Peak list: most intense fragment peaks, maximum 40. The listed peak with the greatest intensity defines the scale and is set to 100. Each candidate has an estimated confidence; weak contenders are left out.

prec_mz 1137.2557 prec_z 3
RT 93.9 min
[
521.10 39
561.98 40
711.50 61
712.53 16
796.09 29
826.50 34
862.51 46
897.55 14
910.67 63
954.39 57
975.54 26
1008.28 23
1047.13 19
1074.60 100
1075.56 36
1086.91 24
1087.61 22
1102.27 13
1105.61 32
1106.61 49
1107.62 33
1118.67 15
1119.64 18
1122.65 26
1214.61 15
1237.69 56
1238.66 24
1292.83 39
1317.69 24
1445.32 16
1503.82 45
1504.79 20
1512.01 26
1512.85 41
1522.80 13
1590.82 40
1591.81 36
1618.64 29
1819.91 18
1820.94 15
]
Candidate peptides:
1. (+304.21)-EEEAVLVGGEWSPSLDGLDPQADPQVLVR	90%
Mods: a TMTpro tag on the N-terminus
Formula: C144[13C]7H238N36[15N]2O51
Mass error: +2.3 ppm
Explained intensity: 76%
Taxon: Homo sapiens
Measured neutral mass: 3408.745 Da
Labelled peaks:
* 561.98 = y10^2+
* 711.50 = y6
* 712.53 = y6 M+1
* 796.09 = b12^2+
* 826.50 = y7
* 862.51 = b5
* 897.55 = y8
* 910.67 = y17^2+
* 954.39 = y18^2+
* 975.54 = b6
* 1047.13 = y19^2+
* 1074.60 = b7
* 1075.56 = b7 M+1
* 1086.91 = b18^2+
* 1105.61 = y10-17
* 1122.65 = y10
* 1237.69 = y11
* 1238.66 = y11 M+1
* 1292.83 = b22^2+
* 1317.69 = b10
* 1503.82 = b11
* 1504.79 = b11 M+1
* 1522.80 = y14
* 1590.82 = b12
* 1591.81 = b12 M+1
* 1618.64 = b28^2+
* 1819.91 = y17
* 1820.94 = y17 M+1

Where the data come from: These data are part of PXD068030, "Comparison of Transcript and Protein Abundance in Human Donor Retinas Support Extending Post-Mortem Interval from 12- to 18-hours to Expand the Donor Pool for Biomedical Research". Biological source: Homo sapiens. Recorded for this sample: material: retina (macular punch inferior to fovea); mixed in multiplex: post-mortem interval 12 h and 18 h, 7 donors; fraction: high pH fraction 20% acetonitrile. Protease for the digest: trypsin. Fragmentation by CID; spectra measured on Orbitrap Eclipse. Fragment tolerance: 0.5 m/z.